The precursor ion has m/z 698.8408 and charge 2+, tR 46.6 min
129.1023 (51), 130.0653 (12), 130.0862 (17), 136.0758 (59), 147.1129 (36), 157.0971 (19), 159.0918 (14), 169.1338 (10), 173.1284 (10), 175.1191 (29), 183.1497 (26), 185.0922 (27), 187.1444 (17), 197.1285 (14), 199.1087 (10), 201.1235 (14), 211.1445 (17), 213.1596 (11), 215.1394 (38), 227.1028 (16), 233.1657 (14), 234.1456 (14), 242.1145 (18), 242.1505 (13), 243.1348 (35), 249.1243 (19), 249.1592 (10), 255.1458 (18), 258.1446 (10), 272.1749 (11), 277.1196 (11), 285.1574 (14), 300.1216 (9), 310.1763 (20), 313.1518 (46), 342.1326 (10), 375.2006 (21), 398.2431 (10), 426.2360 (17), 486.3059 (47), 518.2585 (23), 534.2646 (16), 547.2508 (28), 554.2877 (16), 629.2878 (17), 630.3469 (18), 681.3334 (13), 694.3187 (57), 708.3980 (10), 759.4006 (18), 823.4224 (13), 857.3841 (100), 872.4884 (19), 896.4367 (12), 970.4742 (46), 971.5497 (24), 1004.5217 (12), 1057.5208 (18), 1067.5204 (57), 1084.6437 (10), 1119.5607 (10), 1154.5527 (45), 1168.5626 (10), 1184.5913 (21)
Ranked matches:
* LESPLYFGN[Deamidated]AER (98%)
Formula: C63H93N15O21
Theoretical neutral mass: 1395.6670 Da
Precursor error: +0.0 ppm
Share of listed intensity explained: 37%
Backbone bonds with an ion: 8 of 11
Measured neutral mass: 1395.667 Da
Annotation:
mz,ion
136.0758,imm(Y)
175.1191,y1
215.1394,a2
243.1348,b2
375.2006,y3
534.2646,y9²⁺
547.2508,y5
694.3187,y6
857.3841,y7
970.4742,y8
1067.5204,y9
1154.5527,y10

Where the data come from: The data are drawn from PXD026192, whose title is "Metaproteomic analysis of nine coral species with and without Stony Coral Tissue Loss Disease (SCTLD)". Sample details: organism: Pseudodiploria clivosa; material: coral nubbin (tissue with skeleton). Protein digestion was performed with trypsin. The instrument used was Orbitrap Fusion Lumos.